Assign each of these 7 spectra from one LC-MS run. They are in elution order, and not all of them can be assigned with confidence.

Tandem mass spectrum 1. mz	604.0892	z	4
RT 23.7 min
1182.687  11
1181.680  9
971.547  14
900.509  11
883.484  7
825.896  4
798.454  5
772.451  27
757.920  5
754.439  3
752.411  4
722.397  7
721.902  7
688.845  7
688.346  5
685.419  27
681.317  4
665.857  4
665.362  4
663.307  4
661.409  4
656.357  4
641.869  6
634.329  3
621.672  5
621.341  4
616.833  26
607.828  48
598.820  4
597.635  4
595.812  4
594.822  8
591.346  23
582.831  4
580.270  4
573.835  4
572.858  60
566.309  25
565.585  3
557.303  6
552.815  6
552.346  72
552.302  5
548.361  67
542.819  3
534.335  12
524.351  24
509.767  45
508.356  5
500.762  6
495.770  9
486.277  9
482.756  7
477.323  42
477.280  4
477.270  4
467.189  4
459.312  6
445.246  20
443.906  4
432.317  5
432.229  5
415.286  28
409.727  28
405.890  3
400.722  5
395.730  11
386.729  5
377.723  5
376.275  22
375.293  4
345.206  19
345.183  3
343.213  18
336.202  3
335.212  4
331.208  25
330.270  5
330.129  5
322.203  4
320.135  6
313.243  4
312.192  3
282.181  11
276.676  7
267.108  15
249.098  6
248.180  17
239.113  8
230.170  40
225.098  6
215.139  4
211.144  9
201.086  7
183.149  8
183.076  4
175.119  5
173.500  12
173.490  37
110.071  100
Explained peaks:
- y1 +K(tmt), 376.275
- y2 +T, 477.323
- y3 +A, 548.361
- y4 +H, 685.419
- y4^2+, 343.213
- y5 +S, 772.451
- y5^2+, 386.729
- y6 +Q, 900.509
- y7 +A, 971.547
- y7^2+, 486.277
- y8^2+ +L, 542.819
- y9 +P, 1181.680
- y9^2+, 591.346
- y10^2+ +T, 641.869
- y13^2+ +AEL, 798.454
- y15^3+ +HE, 621.341
- b2 +(tmt)-KG, 415.286
- b3 +H, 552.346
- b3^2+, 276.676
- b4^2+ +H, 345.206
- b5^2+ +E, 409.727
- b6^2+ +A, 445.246
- b7^2+ +E, 509.767
- b8^2+ +L, 566.309
- b9^2+ +T, 616.833
- b10^2+ +P, 665.362
- b10^3+, 443.906
- b11^2+ +L, 721.902
- y2-H2O, 459.312
- y5-H2O, 754.439
- y5-H2O^2+, 377.723
- y6-NH3, 883.484
- y7-H2O^2+, 477.270
- y9-NH3^2+, 582.831
- b3-H2O, 534.335
- b4-H2O^2+, 336.202
- b5-H2O^2+, 400.722
- b7-H2O^2+, 500.762
- b8-H2O^2+, 557.303
- b9-H2O^2+, 607.828
- b10-H2O^2+, 656.357
- a1, 330.270
- a3, 524.351
- internal EA-H2O, 183.076
- internal PL-CO, 183.149
- internal EA, 201.086
- internal PL, 211.144
- internal LT, 215.139
- internal SH, 225.098
- internal HE-CO, 239.113
- internal HE-H2O, 249.098
- internal HE, 267.108
- internal PLA, 282.181
- internal LTP, 312.192
- internal EAE, 330.129
- internal HEAE, 467.189
- internal PLAQSH, 634.329
- Imm-H, 110.071
- cleaved tag, 230.170
- y15^3+ 13C, 621.672
- b11^2+ 13C, 722.397
- y9 13C, 1182.687
ID: (tmt)-KGHHEAELTPLAQSHATK(tmt) (likely); alternatively K(tmt)GHHEAELTPLAQSHATK(tmt) (long shot)
Too few site-determining ions to place the modification firmly.

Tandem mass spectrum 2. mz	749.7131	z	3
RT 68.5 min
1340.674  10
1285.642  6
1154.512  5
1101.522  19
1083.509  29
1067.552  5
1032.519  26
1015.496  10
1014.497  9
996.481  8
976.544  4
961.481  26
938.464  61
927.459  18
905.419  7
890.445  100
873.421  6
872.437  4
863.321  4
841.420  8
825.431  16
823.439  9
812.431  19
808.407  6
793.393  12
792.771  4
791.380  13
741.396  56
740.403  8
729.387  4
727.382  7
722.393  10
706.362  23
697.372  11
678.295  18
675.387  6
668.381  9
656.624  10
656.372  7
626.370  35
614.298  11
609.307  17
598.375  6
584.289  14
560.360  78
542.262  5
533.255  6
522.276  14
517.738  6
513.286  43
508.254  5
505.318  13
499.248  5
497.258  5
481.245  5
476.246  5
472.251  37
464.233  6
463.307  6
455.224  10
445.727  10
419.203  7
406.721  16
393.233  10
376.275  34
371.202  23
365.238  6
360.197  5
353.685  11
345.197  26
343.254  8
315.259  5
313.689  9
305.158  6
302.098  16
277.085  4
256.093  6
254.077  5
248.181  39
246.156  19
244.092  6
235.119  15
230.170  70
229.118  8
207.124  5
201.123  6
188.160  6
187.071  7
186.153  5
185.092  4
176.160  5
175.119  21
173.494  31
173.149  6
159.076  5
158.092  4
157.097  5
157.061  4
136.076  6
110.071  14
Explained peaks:
- y1 +R, 175.119
- y2 +A, 246.156
- y4 +PE, 472.251
- y5 +H, 609.307
- y5^2+, 305.158
- y6 +P, 706.362
- y6^2+, 353.685
- y7 +S, 793.393
- y8 +P, 890.445
- y8^2+, 445.727
- y9 +A, 961.481
- y9^2+, 481.245
- y10 +A, 1032.519
- b1 +(tmt)-D, 345.197
- b3 +PA, 513.286
- b4 +L, 626.370
- b5 +D, 741.396
- b6 +A, 812.431
- b7 +N(deam), 927.459
- b8 +S, 1014.497
- b9 +S, 1101.522
- b11 +LA, 1285.642
- y1-NH3, 158.092
- y4-NH3, 455.224
- y8-H2O, 872.437
- y8-NH3, 873.421
- y10-NH3, 1015.496
- y10-NH3^2+, 508.254
- b8-H2O, 996.481
- b9-H2O, 1083.509
- a4, 598.375
- internal PS-CO, 157.097
- internal DA-CO, 159.076
- internal PS, 185.092
- internal DA, 187.071
- internal SL, 201.123
- internal PH-CO, 207.124
- internal LD, 229.118
- internal PH, 235.119
- internal DAN(deam), 302.098
- internal PSPH, 419.203
- Imm-H, 110.071
- cleaved tag, 230.170
ID: (tmt)-DPALDAN(deam)SSLAAPSPHPEAR as its M+1 isotope (very likely)
Chemical formula: C93[13C]4H153N26[15N]O34

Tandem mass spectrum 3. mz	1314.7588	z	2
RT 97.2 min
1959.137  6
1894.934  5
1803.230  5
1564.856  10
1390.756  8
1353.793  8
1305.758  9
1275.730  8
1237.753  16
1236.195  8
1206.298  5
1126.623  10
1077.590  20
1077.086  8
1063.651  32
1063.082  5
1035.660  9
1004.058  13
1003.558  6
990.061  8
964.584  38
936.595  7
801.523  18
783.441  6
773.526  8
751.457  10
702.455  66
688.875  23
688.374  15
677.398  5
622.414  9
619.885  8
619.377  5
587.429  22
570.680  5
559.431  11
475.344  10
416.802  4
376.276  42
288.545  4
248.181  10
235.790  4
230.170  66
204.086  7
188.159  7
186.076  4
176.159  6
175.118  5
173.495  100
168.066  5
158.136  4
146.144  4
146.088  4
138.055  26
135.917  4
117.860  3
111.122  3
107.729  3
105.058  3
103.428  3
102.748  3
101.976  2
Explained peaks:
- y1 +K(tmt), 376.276
- y2 +V, 475.344
- y3 +F, 622.414
- y4 +E, 751.457
- y6 +K(tmt)E, 1237.753
- y9 +PDD, 1564.856
- b1 +(tmt)-K(tmt), 587.429
- b2 +D, 702.455
- b3 +V, 801.523
- b4 +Y, 964.584
- b5 +V, 1063.651
- b7 +PD, 1275.730
- b8 +D, 1390.756
- b11^2+ +K(tmt)EE, 1003.558
- b12^2+ +F, 1077.086
- b13^2+ +V, 1126.623
- a1, 559.431
- a3, 773.526
- a4, 936.595
- a5, 1035.660
- prec-NH3^2+, 1305.758
- cleaved tag, 230.170
- b11^2+ 13C, 1004.058
- b12^2+ 13C, 1077.590
ID: (tmt)-K(tmt)DVYVPDDK(tmt)EEFVK(tmt) as its M+1 isotope (near certain)
Chemical formula: C110[13C]16H199N21[15N]4O34

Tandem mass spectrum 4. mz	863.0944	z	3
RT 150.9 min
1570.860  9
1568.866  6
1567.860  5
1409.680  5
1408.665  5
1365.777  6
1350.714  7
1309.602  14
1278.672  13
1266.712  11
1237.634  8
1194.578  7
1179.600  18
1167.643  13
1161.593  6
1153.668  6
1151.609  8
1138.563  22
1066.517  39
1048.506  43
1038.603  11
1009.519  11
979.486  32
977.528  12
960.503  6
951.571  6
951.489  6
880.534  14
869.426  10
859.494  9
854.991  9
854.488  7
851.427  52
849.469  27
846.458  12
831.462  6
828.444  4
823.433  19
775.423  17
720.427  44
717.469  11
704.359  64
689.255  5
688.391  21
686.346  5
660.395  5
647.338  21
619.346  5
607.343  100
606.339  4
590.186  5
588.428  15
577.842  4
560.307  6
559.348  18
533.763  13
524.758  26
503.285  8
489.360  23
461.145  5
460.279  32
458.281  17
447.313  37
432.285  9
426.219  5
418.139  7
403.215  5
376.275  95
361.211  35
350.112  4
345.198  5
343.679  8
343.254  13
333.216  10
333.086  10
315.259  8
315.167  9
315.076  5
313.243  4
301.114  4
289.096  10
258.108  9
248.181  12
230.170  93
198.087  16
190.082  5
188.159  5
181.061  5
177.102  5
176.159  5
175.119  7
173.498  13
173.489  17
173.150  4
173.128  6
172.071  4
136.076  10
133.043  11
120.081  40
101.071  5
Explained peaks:
- y1 +K(tmt), 376.275
- y2 +A, 447.313
- y3 +C(cam), 607.343
- y4 +I, 720.427
- y5 +E, 849.469
- y6 +Q, 977.528
- y8 +GC(cam), 1194.578
- y9 +N(deam), 1309.602
- y10 +V, 1408.665
- b1 +(tmt)-L, 343.254
- b2 +C(cam), 503.285
- b3 +G, 560.307
- b4 +S, 647.338
- b5 +G, 704.359
- b6 +F, 851.427
- b7 +Q, 979.486
- b8 +S, 1066.517
- b9 +I, 1179.600
- b10 +V, 1278.672
- y5-H2O, 831.462
- y6-NH3, 960.503
- b5-H2O, 686.346
- b8-H2O, 1048.506
- b9-H2O, 1161.593
- a1, 315.259
- a4, 619.346
- a6, 823.433
- a7, 951.489
- a9, 1151.609
- internal QE, 258.108
- internal C(cam)Q, 289.096
- internal N(deam)GC(cam), 333.086
- internal C(cam)QE, 418.139
- internal N(deam)GC(cam)Q, 461.145
- Imm-Q, 101.071
- Imm-F, 120.081
- Imm-C(cam), 133.043
- cleaved tag, 230.170
- y10 13C, 1409.680
ID: (tmt)-LC(cam)GSGFQSIVN(deam)GC(cam)QEIC(cam)AK(tmt) (near certain)
Chemical formula: C103[13C]8H181N27[15N]2O35S3 | Precursor error: -1.3 ppm | Protein match: Acetyl-CoA acyltransferase 2 (ACAA2, A0A8D0NUH5) | Position in protein: 91-109

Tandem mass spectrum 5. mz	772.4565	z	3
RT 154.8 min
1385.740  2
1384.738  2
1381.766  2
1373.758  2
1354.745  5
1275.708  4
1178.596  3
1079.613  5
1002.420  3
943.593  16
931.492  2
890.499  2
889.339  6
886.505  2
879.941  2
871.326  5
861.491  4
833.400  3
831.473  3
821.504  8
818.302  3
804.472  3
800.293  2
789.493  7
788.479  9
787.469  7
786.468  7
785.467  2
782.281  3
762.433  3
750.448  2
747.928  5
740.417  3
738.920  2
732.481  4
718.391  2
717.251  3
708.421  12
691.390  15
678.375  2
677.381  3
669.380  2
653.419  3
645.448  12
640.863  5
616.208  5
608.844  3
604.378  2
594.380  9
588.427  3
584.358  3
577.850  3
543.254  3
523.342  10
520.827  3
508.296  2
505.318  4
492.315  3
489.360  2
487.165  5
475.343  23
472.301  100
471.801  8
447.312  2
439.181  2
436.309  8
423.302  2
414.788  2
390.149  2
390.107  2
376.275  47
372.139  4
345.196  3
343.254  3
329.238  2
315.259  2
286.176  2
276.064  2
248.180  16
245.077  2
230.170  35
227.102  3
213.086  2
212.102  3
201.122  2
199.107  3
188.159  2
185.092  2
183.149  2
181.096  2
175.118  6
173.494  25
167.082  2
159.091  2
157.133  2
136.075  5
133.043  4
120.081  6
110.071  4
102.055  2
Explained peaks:
- y1 +K(tmt), 376.275
- y2 +F, 523.342
- y3 +A, 594.380
- y4 +N, 708.421
- y5 +L, 821.504
- y9, 1275.708
- b1 +(tmt)-L, 343.254
- b4^2+ +K(tmt)GA, 414.788
- b5 +D, 943.593
- b5^2+, 472.301
- b6^2+ +P, 520.827
- b8^2+ +E(-h2o)E, 640.863
- b9 +T, 1381.766
- b9^2+, 691.390
- b10^2+ +I, 747.928
- b11^2+ +L, 804.472
- b12^2+ +N, 861.491
- y10-H2O, 1354.745
- y10-NH3^2+, 678.375
- b10-H2O^2+, 738.920
- a1, 315.259
- internal DP-CO, 185.092
- internal DP, 213.086
- internal PE(-h2o)ET, 439.181
- Imm-E, 102.055
- Imm-F, 120.081
- cleaved tag, 230.170
ID: (tmt)-LK(tmt)GADPE(-h2o)ETILNAFK(tmt) (toss-up); alternatively (tmt)-LK(tmt)GADPEE(-h2o)TILNAFK(tmt) (toss-up)
Too few site-determining ions to place the modification firmly.

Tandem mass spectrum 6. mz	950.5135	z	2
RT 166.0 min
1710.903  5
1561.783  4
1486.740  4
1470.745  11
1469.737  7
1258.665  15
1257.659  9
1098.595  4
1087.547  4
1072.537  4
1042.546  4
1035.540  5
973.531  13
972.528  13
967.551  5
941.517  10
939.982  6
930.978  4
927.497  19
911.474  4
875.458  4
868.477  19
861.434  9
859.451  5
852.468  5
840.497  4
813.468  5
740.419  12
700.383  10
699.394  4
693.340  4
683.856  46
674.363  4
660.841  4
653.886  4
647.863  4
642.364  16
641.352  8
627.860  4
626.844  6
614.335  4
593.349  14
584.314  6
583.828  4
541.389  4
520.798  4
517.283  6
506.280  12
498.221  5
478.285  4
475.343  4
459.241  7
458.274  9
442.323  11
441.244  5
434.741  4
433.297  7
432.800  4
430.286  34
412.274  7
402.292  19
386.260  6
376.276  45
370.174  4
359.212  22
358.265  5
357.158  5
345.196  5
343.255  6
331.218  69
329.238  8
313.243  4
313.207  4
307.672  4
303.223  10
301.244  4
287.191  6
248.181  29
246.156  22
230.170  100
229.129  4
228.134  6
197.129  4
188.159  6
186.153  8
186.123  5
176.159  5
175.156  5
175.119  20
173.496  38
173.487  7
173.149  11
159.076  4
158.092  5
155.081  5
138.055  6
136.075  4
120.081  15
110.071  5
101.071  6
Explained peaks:
- y1 +R, 175.119
- y4 +PVS, 458.274
- y7 +LQC(cam), 859.451
- y8 +I, 972.528
- y9 +D, 1087.547
- y11 +GL, 1257.659
- y13 +PN(deam), 1469.737
- b1 +(tmt)-T, 331.218
- b2 +V, 430.286
- b4 +PN(deam), 642.364
- b5 +G, 699.394
- b7 +LD, 927.497
- y1-NH3, 158.092
- y4-NH3, 441.244
- b2-H2O, 412.274
- a1, 303.223
- a2, 402.292
- internal C(cam)PV, 357.158
- internal PN(deam)GLD, 498.221
- Imm-Q, 101.071
- cleaved tag, 230.170
- y8 13C, 973.531
- y11 13C, 1258.665
- y13 13C, 1470.745
ID: (tmt)-TVPN(deam)GLDILQC(cam)PVSR as its M+1 isotope (very likely)
Chemical formula: C79[13C]4H140N21[15N]O26S

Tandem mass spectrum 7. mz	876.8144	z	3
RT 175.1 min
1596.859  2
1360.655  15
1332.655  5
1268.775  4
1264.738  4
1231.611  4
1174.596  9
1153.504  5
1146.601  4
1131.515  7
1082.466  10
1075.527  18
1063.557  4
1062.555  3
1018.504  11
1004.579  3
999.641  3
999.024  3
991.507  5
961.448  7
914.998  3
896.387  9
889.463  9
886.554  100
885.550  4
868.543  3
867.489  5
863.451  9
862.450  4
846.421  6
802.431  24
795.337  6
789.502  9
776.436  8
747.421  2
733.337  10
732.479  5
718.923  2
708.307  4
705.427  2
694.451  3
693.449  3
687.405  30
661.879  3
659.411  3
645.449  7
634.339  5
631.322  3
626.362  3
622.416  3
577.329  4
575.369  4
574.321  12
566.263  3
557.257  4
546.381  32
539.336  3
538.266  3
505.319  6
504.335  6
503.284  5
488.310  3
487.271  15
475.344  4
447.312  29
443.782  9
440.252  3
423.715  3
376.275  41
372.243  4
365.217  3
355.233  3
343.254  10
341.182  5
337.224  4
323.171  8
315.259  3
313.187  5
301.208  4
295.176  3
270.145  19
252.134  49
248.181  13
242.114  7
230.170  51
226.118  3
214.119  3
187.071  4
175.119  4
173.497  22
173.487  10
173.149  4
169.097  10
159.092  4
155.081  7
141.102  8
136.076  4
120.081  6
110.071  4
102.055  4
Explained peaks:
- y1 +K(tmt), 376.275
- y2 +A, 447.312
- y3 +V, 546.381
- y4 +V, 645.449
- y5 +S, 732.479
- y6 +G, 789.502
- y7 +P, 886.554
- y7^2+, 443.782
- y8 +I, 999.641
- y11 +PAT, 1268.775
- b1 +(tmt)-I, 343.254
- b2 +C(cam), 503.284
- b3 +A, 574.321
- b4 +I, 687.405
- b5 +N(deam), 802.431
- b6 +S, 889.463
- b7 +E, 1018.504
- b8 +G, 1075.527
- b9 +V, 1174.596
- b10 +G, 1231.611
- b11 +E, 1360.655
- y7-H2O, 868.543
- y13-H2O^2+, 718.923
- a1, 315.259
- a4, 659.411
- a9, 1146.601
- internal PA-CO, 141.102
- internal PG, 155.081
- internal PA, 169.097
- internal EG, 187.071
- internal GVG, 214.119
- internal PGS, 242.114
- internal PAT-H2O, 252.134
- internal PAT, 270.145
- internal PGSV, 341.182
- internal PGSVV, 440.252
- Imm-E, 102.055
- cleaved tag, 230.170
ID: (tmt)-IC(cam)AIN(deam)SEGVGEPATIPGSVVAK(tmt) (near certain)
Chemical formula: C109[13C]8H196N26[15N]2O37S | Precursor error: -1.2 ppm

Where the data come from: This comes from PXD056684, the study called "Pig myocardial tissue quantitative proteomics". Derived from Sus scrofa domesticus. The sample: strain: Large White; material: myocardial tissue. Digestion was done with trypsin. Measured on Orbitrap Fusion (HCD).